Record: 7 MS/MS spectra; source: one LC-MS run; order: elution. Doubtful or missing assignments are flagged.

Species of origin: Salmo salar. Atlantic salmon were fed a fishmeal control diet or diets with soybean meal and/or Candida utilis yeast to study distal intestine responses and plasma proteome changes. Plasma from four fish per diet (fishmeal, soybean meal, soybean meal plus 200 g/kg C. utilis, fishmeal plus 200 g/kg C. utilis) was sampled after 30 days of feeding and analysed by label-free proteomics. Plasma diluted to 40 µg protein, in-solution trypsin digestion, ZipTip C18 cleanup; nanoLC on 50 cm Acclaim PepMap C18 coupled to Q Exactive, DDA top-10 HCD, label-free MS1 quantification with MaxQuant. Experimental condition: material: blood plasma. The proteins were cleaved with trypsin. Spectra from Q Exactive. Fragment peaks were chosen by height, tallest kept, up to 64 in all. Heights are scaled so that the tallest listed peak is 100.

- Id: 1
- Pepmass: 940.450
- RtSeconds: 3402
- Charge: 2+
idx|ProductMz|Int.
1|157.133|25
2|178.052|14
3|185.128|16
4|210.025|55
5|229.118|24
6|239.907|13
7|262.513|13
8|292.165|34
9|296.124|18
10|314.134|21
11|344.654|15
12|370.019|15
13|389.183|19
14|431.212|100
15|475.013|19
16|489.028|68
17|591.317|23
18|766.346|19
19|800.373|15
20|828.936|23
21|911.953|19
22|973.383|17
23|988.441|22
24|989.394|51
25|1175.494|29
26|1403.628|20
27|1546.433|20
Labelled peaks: 157.133 a2, 185.128 b2, 229.118 y2-H2O, 292.165 YK internal, 296.124 PSE-H2O internal, 314.134 PSE internal, 431.212 y4, 591.317 b5, 766.346 y14^2, 989.394 y9, 1175.494 y11, 1403.628 y13
Hits:
* ALYKDLSVSSHSC[+57.0215]PSEV at M+1 | probable
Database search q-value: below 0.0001
Protein match: Sex hormone-binding globulin (shbg, A0A1S3N6W1)

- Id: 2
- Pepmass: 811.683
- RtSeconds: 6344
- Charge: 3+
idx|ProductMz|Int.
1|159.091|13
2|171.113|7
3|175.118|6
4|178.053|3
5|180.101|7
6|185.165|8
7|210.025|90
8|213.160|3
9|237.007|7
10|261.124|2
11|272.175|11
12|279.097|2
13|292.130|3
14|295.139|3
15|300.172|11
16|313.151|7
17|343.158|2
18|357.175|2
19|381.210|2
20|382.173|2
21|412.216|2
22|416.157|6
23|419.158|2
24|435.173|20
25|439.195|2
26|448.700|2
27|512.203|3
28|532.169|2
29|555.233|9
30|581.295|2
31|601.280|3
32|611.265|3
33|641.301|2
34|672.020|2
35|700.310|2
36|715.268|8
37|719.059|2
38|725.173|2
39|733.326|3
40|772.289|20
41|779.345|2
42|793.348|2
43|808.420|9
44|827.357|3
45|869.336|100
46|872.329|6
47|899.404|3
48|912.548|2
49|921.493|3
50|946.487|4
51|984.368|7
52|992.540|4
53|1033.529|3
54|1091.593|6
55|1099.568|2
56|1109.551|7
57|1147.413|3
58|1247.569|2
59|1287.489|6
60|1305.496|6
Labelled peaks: 159.091 imm. W, 175.118 y1, 272.175 a2, 279.097 YD internal, 295.139 NPT-H2O internal, 300.172 b2, 313.151 NPT internal, 412.216 PTNV internal, 416.157 WDN internal, 435.173 y7^2, 555.233 y4, 601.280 b4, 715.268 y5, 772.289 y6, 869.336 y7, 984.368 y8, 1147.413 y9, 1287.489 y11-H2O, 1305.496 y11
Hits:
* LWWDNPTNVGTYDPGC[+57.0215]GC[+57.0215]YR at M+2 | probable
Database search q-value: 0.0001
Protein match: Metalloendopeptidase (LOC106571464, A0A1S3MA64)

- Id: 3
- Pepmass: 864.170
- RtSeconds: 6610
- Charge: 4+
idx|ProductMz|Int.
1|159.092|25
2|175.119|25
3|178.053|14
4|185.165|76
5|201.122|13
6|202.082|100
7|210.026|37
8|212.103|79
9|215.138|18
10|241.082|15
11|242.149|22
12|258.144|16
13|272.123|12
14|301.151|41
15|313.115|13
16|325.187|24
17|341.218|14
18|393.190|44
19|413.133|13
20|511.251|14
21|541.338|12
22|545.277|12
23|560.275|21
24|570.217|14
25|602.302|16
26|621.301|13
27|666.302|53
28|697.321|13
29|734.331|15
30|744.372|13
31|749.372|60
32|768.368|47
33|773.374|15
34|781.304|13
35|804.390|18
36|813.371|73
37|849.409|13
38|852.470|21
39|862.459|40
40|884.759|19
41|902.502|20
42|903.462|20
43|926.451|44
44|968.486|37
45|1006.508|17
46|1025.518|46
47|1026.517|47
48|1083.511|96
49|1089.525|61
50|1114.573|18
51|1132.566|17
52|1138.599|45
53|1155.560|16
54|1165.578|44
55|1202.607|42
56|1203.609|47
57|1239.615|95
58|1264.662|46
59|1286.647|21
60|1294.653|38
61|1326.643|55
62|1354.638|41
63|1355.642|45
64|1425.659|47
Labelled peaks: 159.092 imm. W, 175.119 y1, 185.165 a2, 212.103 y3^2, 341.218 b3, 602.302 y5-CH4SO, 666.302 y5, 749.372 y6-CH4SO, 813.371 y6, 862.459 y7-CH4SO, 884.759 y22^3, 926.451 y7, 1025.518 y8-CH4SO, 1026.517 y8-CH4SO+i, 1089.525 y8, 1138.599 y9-CH4SO, 1155.560 y19-NH3^2, 1202.607 y9, 1203.609 y9+i, 1286.647 y10-NH3, 1326.643 y22^2
Hits:
* VLQEGDSAPN[+0.9840]IADLSKEENHTLYIFGWM[+15.9949]TR at M+2 | uncertain
* VLQEGDSAPNIADLSKEEN[+0.9840]HTLYIFGWM[+15.9949]TR at M+2 | uncertain
Protein match: Protein LEG1 homolog (LOC106571352, A0A1S3M9N9)

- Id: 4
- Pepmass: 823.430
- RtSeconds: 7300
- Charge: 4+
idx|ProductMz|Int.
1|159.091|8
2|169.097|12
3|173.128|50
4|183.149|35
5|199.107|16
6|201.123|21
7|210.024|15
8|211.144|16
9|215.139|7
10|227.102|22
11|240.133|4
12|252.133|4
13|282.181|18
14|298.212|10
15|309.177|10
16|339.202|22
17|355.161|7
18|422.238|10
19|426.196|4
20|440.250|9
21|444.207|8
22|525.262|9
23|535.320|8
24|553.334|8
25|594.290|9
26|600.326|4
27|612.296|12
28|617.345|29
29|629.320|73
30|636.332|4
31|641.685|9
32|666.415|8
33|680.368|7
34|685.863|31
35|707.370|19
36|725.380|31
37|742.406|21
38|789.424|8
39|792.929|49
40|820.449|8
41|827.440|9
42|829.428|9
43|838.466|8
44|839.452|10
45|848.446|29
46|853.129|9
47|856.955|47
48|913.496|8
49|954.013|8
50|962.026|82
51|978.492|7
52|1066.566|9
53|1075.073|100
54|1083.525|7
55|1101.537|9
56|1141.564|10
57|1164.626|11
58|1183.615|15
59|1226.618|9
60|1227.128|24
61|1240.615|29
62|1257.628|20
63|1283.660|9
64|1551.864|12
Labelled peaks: 169.097 AP internal, 173.128 a2, 183.149 PI-CO internal, 199.107 EP-CO internal, 201.123 b2, 211.144 PI internal, 215.139 TL internal, 227.102 EP internal, 240.133 b3-H2O, 282.181 PAL internal, 298.212 ALL internal, 309.177 y5^2, 339.202 PIQ internal, 355.161 b4-H2O, 426.196 b5-H2O, 440.250 PIQT internal, 444.207 b5, 553.334 PIQTL internal, 594.290 b7-H2O, 600.326 y5-NH3, 612.296 b7, 617.345 y5, 629.320 y11^2, 641.685 y17^3, 666.415 PIQTLI internal, 685.863 y12^2, 707.370 b8-H2O, 725.380 b8, 742.406 y13^2, 792.929 y14^2, 820.449 b9-H2O, 829.428 y7, 838.466 b9, 848.446 y15-NH3^2, 856.955 y15^2, 913.496 y16^2, 962.026 y17^2, 1066.566 y19-NH3^2, 1075.073 y19^2, 1141.564 b12, 1226.618 y22^2, 1227.128 y22^2+i, 1240.615 y11-NH3, 1257.628 y11
Hits:
* TVGDAPALLSSEPEPIQTLIPLSMPDANTRR at M+1 | favoured

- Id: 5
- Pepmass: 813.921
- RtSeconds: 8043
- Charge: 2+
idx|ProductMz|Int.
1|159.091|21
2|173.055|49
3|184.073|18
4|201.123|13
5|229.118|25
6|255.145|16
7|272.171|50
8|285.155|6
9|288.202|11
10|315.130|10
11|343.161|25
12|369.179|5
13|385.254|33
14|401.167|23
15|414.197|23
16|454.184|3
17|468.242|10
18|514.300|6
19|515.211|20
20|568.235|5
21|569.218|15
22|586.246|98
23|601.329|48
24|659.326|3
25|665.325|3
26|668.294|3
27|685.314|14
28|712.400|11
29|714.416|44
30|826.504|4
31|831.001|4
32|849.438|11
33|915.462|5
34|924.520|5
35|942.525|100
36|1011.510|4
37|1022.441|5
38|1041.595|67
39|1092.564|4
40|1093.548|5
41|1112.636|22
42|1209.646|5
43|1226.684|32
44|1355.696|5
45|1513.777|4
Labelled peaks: 173.055 b1, 201.123 IS internal, 229.118 VE internal, 255.145 y2-NH3, 272.171 y2, 285.155 NAV internal, 315.130 ENA internal, 343.161 VEN internal, 385.254 y3, 401.167 b3, 414.197 VENA internal, 514.300 y4, 515.211 b4, 568.235 b5-H2O, 569.218 b5-NH3, 586.246 b5, 601.329 y5, 668.294 b6-NH3, 685.314 b6, 714.416 y6, 924.520 y8-H2O, 942.525 y8, 1041.595 y9, 1112.636 y10, 1209.646 y11-NH3, 1226.684 y11
Hits:
* [+43.0058]-EVENAVEVISEIPR | probable
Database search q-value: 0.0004
Protein match: Uncharacterized protein LOC106573538 (LOC106573538, A0A1S3MLN9)

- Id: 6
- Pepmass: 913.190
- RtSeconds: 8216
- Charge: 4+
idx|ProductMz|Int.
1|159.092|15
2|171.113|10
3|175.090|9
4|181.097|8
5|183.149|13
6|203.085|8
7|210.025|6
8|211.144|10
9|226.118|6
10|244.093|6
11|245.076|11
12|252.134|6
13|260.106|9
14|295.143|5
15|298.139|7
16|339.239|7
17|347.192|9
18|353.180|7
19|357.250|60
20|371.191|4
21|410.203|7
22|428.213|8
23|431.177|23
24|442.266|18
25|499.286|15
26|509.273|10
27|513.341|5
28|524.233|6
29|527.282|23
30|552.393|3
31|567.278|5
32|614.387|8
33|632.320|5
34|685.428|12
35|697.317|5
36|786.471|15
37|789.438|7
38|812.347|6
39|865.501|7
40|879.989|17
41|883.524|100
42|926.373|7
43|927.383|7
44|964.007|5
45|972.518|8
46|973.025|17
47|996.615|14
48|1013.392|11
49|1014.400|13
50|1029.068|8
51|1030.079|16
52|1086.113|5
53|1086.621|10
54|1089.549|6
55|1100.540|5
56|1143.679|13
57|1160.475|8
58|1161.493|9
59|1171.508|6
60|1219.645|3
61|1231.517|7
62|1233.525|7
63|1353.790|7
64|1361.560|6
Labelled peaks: 171.113 b2, 339.239 y3-H2O, 357.250 y3, 371.191 PTAT internal, 428.213 PTATG internal, 442.266 y9^2, 513.341 y5, 527.282 PTATGV internal, 614.387 y6, 685.428 y7, 786.471 y8, 883.524 y9, 996.615 y10, 1143.679 y11
Hits:
* GLMTNTDNEVFAHYIFM[+15.9949]DNEFFLPTATGVPLK at M+1 | uncertain
* GLM[+15.9949]TNTDNEVFAHYIFMDNEFFLPTATGVPLK at M+1 | uncertain
The fragments leave the site open.

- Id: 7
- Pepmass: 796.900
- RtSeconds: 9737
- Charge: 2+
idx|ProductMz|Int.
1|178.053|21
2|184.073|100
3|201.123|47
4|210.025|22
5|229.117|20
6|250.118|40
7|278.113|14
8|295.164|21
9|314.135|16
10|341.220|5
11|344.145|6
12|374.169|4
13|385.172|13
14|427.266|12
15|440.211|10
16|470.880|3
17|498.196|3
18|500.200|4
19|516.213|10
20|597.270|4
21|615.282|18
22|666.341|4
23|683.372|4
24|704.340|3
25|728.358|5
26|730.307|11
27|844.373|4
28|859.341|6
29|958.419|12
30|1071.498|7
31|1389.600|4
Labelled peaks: 201.123 a2, 229.117 b2, 295.164 y2, 314.135 PDT internal, 341.220 LIN internal, 344.145 b3, 385.172 PDTA internal, 516.213 PDTAM internal, 615.282 PDTAMV internal, 859.341 b8, 958.419 b9, 1071.498 b10
Hits:
* DLDPDTAMVLINYI | probable
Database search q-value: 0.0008
Protein match: Alpha-1-antitrypsin homolog (LOC106608112, A0A1S3SAE4)